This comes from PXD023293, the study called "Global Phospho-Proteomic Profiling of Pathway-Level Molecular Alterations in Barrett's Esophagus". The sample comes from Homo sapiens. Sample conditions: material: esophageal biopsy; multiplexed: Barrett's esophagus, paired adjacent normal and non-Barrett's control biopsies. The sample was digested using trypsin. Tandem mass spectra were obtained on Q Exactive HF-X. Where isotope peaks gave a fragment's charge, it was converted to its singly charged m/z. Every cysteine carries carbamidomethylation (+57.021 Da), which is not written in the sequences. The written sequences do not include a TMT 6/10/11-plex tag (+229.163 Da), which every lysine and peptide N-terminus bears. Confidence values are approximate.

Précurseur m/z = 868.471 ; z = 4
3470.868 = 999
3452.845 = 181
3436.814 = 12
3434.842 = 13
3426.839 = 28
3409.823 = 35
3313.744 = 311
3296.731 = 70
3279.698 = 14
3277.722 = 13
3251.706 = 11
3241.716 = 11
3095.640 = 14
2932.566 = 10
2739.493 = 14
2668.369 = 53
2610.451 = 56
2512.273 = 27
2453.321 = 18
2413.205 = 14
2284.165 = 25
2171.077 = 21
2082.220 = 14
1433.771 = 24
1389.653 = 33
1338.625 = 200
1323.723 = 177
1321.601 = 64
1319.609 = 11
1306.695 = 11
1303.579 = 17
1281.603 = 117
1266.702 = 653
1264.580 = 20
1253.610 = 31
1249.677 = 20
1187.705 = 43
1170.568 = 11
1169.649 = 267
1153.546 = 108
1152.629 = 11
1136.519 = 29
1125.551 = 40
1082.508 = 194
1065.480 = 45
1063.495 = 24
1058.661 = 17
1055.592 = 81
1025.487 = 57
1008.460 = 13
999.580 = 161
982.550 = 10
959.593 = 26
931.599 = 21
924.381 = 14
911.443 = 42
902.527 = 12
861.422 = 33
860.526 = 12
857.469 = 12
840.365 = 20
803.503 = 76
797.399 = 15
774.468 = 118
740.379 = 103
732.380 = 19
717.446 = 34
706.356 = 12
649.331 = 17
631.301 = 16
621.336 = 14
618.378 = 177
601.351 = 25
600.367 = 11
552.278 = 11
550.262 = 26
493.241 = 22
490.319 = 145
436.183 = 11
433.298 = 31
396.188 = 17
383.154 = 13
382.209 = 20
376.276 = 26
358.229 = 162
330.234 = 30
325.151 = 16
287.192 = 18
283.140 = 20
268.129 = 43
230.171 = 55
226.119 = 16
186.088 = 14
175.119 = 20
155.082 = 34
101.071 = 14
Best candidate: TKDGVVEITGKHEERQDEHGYISR 0.90
Calculated monoisotopic mass: 3469.8522 Da; Explained intensity: 28%; Backbone bonds with an ion: 10 of 23; Protein: Heat shock protein beta-1 (HSPB1, P04792); Order not shown by the fragments: T1-D3, T9-E13, E14-D17, H19-S23
Peak identities:
3470.87,prec
803.50,b3
3296.73,b23
2610.45,b17
230.17,whole tag
2668.37,y21
1187.71,b7
1389.65,y11
861.42,y7
2512.27,y19
959.59,b5
2284.17,y17
2171.08,y16
931.60,a5
175.12,y1
732.38,y6
1058.66,b6
3279.70,b23-NH3
2082.22,b13
2413.21,y18
101.07,Q immonium
2739.49,b18
860.53,b4